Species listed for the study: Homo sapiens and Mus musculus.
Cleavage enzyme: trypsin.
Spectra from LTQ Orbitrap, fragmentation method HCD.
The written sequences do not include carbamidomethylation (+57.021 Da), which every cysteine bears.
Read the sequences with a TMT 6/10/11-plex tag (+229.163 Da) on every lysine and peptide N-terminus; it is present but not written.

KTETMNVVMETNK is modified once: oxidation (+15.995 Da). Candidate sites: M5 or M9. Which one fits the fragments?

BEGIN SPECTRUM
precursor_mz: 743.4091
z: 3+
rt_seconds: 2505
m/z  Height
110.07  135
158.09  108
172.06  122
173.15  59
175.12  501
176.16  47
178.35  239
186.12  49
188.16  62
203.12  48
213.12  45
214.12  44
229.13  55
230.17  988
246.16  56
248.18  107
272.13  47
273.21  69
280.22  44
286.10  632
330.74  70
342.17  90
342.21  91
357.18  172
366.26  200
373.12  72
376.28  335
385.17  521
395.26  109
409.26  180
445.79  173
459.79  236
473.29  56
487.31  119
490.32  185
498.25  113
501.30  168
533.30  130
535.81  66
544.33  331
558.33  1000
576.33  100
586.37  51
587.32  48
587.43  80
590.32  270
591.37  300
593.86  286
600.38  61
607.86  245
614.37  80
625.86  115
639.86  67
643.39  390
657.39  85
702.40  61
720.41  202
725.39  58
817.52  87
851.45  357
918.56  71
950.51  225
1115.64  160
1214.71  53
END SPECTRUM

Modification at M5 explains b7++ at 639.86, y5 at 851.45 and y6 at 950.51; modification at M9 does not. Position of the modification: M5. Written out: KTETM[+15.9949]NVVMETNK.

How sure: very strong, 99%
Identified fragments: 230.17 [intact tag], 376.28 [y1], 409.26 [b3++], 459.79 [b4++], 473.29 [y2-NH3], 490.32 [y2], 533.30 [b5++], 587.43 [b1], 590.32 [b6++], 591.37 [y3], 639.86 [b7++], 702.40 [y4-H2O], 720.41 [y4], 817.52 [b3], 851.45 [y5], 918.56 [b4], 950.51 [y6], 1115.64 [b6-CH4SO], 1214.71 [b7-CH4SO]